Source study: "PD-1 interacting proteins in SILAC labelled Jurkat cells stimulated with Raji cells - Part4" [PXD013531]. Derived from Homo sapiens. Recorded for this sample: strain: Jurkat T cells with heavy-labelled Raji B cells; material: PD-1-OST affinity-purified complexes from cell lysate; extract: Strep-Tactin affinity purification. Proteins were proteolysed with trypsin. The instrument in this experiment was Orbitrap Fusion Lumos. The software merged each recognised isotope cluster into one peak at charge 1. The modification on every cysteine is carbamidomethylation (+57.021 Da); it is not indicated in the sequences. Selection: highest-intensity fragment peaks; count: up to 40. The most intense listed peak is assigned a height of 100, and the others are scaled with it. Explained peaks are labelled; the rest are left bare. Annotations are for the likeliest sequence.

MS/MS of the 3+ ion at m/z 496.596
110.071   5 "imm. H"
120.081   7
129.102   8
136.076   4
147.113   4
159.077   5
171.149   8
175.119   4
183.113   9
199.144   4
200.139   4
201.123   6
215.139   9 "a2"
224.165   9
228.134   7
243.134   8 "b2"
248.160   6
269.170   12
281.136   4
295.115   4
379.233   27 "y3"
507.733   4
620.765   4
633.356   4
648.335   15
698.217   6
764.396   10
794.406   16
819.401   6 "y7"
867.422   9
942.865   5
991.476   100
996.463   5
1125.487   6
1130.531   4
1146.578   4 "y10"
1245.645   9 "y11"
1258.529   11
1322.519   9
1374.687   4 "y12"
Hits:
1. IEVDLVTHSDPPR[+10.0083]	70%
2. anything else	30%
Measured neutral mass: 1486.766 Da